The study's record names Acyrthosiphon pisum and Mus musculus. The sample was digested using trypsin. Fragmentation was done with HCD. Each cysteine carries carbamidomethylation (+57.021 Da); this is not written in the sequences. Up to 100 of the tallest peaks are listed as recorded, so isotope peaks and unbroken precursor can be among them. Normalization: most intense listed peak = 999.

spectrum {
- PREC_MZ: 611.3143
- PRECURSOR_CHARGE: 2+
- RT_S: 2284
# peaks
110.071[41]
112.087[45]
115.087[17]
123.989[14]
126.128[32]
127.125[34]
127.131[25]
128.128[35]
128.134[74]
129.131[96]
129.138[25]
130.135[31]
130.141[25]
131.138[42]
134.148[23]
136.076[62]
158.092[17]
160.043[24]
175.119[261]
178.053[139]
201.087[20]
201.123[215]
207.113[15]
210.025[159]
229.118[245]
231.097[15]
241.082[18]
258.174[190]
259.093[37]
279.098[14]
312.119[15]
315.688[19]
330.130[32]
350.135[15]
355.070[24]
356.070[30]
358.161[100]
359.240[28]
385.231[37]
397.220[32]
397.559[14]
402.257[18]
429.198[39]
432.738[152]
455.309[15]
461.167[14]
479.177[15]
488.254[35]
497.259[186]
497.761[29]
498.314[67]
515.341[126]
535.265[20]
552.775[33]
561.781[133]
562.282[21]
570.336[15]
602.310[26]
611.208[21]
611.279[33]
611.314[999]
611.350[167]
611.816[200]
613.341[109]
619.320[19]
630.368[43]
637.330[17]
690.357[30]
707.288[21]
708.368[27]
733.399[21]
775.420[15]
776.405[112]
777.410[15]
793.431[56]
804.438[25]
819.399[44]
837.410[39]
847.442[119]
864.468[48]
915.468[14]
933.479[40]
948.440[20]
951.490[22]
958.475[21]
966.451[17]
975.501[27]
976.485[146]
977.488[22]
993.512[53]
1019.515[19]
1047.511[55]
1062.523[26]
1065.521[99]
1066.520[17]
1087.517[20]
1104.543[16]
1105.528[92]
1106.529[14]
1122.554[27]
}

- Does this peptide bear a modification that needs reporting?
  Modifications to report: none.

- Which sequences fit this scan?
  VEEAYDLARR - very strong

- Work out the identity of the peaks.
  112.087 immonium R-NH3, 136.076 immonium Y, 158.092 y1-NH3, 175.119 y1, 201.087 internal-EA, 201.123 a2, 229.118 b2, 231.097 internal-EE-CO, 241.082 internal-EE-H2O, 259.093 internal-EE, 279.098 internal-YD, 312.119 internal-EEA-H2O, 315.688 y5++, 330.130 internal-EEA, 350.135 internal-AYD, 358.161 b3, 385.231 y3-NH3, 397.220 y6++, 402.257 y3, 429.198 b4, 432.738 y7++, 479.177 internal-EAYD, 488.254 y8-H2O++, 497.259 y8++, 497.761 y8++ isotope, 498.314 y4-NH3, 515.341 y4, 552.775 y9-H2O++, 561.781 y9++, 562.282 y9++ isotope, 602.310 precursor-H2O++, 611.314 precursor++, 611.816 precursor++ isotope, 613.341 y5-NH3, 630.368 y5, 707.288 b6, 775.420 y6-H2O, 776.405 y6-NH3, 777.410 y6-NH3 isotope, 793.431 y6, 847.442 y7-NH3, 864.468 y7, 975.501 y8-H2O, 976.485 y8-NH3, 977.488 y8-NH3 isotope, 993.512 y8, 1019.515 a9, 1047.511 b9, 1104.543 y9-H2O, 1105.528 y9-NH3, 1106.529 y9-NH3 isotope, 1122.554 y9

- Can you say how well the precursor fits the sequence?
  The deviation from the calculated m/z of 611.3148 is -0.7 ppm.

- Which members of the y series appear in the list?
  y1, y3, y4, y5, y6, y7, y8 and y9.

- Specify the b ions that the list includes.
  b2, b3, b4, b6 and b9.

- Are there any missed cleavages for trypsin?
  The enzyme failed to cut after R9, giving a count of 1.